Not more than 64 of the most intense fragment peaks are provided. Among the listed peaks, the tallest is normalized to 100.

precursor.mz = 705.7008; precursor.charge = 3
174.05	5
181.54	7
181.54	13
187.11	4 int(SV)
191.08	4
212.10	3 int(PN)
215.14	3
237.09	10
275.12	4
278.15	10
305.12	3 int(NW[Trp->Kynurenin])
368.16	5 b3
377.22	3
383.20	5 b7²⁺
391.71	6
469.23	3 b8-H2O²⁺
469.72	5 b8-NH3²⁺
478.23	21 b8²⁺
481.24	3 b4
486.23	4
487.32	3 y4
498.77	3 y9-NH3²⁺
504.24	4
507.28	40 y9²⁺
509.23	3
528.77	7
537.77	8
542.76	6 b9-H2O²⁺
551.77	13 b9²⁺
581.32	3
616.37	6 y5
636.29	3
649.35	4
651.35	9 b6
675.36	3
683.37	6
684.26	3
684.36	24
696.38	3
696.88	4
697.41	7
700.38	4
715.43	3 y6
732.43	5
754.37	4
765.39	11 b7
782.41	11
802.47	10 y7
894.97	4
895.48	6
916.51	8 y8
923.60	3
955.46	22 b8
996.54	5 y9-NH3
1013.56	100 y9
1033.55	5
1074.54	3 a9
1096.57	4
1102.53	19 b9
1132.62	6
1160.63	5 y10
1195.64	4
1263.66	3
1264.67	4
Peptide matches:
* TEHLGLNW[Trp->Kynurenin]FPNSVENILK | 0.90
Calculated monoisotopic mass: 2114.0797 Da
Error: +0.4 ppm
Explained intensity: 60%
From protein: Proteasome activator complex subunit 4 (PSME4, Q14997)
Residues: 157-174
Measured neutral mass: 2114.081 Da

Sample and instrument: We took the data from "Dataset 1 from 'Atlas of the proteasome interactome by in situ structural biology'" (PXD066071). organism=Homo sapiens. The sample: treatment: in situ SDA crosslinking with UV; fraction: SEC fraction 8. The proteins were cleaved with trypsin. Tandem mass spectra were obtained on Orbitrap Eclipse.